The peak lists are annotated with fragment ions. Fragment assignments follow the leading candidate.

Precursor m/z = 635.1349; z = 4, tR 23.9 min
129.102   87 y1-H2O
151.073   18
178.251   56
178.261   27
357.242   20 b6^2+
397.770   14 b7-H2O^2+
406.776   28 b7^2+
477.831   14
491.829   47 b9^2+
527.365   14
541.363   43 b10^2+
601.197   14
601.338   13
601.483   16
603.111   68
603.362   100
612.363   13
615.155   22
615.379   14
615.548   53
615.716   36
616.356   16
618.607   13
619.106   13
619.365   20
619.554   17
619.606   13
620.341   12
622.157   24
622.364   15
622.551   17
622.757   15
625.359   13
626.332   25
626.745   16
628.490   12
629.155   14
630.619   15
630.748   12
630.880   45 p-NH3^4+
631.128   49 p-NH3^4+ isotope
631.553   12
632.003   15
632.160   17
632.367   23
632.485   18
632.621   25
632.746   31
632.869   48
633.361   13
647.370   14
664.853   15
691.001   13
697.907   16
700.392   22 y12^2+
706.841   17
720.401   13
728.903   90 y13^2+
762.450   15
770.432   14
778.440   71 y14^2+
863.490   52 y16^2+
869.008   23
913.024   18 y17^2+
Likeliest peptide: AKRTKKVGIVGKYGTRYGASLRK
Match confidence: 60%
Precursor neutral mass: 2536.510 Da

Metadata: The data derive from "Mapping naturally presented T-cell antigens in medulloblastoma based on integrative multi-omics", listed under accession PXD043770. The sample material stems from Homo sapiens. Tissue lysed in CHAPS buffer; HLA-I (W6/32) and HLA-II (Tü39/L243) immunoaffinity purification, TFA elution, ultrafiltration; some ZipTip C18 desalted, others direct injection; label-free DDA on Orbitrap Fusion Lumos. A protease was not used on the sample before the peptides were measured. MS instrument: Orbitrap Fusion Lumos | fragmentation: HCD.